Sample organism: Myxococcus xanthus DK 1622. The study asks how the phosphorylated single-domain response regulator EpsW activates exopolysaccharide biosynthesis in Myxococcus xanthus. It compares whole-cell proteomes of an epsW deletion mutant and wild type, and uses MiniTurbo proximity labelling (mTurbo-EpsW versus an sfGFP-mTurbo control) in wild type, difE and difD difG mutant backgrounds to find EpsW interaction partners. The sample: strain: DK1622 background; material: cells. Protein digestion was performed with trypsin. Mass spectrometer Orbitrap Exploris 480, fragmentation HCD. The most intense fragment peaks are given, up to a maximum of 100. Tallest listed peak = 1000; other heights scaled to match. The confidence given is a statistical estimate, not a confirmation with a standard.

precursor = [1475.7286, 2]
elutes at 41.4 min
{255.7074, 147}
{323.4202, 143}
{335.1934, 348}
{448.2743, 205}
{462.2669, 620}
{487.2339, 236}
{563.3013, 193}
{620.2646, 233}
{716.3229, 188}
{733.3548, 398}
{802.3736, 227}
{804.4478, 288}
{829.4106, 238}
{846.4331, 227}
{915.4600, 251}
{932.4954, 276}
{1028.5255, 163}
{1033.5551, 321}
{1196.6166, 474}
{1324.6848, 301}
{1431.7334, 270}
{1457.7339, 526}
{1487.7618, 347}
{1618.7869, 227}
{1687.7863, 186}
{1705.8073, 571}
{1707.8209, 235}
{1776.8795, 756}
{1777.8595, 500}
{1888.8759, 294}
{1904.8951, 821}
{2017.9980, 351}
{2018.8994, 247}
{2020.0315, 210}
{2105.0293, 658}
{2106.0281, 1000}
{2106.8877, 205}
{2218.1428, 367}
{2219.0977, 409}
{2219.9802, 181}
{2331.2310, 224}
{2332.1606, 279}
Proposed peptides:
* AFSNAELLSLQASMYQYTQQLDLTSK [confident, 99%]
Elemental formula: C130H204N32O44S; Calculated monoisotopic mass: 2949.4430 Da; Mass error: -0.1 ppm; Intensity explained: 67%; Cleavages seen: 17 of 25; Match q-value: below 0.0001; Neutral mass: 2949.443 Da
Fragment ions: 335.1934 y3, 448.2743 y4, 563.3013 y5, 620.2646 b6, 716.3229 b7-NH3, 733.3548 b7, 804.4478 y7, 829.4106 b8-NH3, 846.4331 b8, 915.4600 b9-H2O, 932.4954 y8, 1028.5255 b10-H2O, 1033.5551 y9, 1196.6166 y10, 1324.6848 y11, 1487.7618 y12, 1618.7869 y13, 1687.7863 y14-H2O, 1705.8073 y14, 1776.8795 y15, 1904.8951 y16, 2017.9980 y17, 2105.0293 y18, 2106.0281 y18 isotope, 2218.1428 y19, 2331.2310 y20